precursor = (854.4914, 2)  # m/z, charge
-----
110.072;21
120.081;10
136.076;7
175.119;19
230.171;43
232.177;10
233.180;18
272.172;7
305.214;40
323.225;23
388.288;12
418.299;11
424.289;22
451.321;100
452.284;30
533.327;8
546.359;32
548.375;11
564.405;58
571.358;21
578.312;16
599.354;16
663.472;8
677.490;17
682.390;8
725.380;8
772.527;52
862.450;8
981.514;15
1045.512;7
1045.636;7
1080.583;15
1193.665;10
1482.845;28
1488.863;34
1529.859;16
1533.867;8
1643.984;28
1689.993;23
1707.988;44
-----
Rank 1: [TMTpro]-FFM[Oxidation]GNQVLK[TMTpro] (99%)
Calculated monoisotopic mass: 1706.9675 Da; Error: +0.4 ppm; Intensity explained: 47%; Cleavages seen: 5 of 8; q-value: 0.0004; Neutral mass: 1706.968 Da; Order taken from the database: M3-Q6
Annotated peaks:
-----
110.072;21 n/a
120.081;10 Imm-F
136.076;7 n/a
175.119;19 n/a
230.171;43 n/a
232.177;10 n/a
233.180;18 n/a
272.172;7 n/a
305.214;40 intact tag
323.225;23 n/a
388.288;12 n/a
418.299;11 n/a
424.289;22 a1
451.321;100 y1
452.284;30 b1
533.327;8 n/a
546.359;32 n/a
548.375;11 n/a
564.405;58 y2
571.358;21 a2
578.312;16 n/a
599.354;16 b2
663.472;8 y3
677.490;17 n/a
682.390;8 b3-64
725.380;8 n/a
772.527;52 n/a
862.450;8 n/a
981.514;15 b6-64
1045.512;7 b6
1045.636;7 y7-64
1080.583;15 b7-64
1193.665;10 b8-64
1482.845;28 n/a
1488.863;34 n/a
1529.859;16 n/a
1533.867;8 n/a
1643.984;28 n/a
1689.993;23 n/a
1707.988;44 parent
-----

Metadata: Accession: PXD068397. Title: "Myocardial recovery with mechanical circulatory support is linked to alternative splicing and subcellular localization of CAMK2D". organism=Homo sapiens. Digestion was done with trypsin. The peptides were measured on Q Exactive HF-X. These are deconvoluted peaks, so an ion of higher charge, the precursor included, can appear at its 1+ m/z.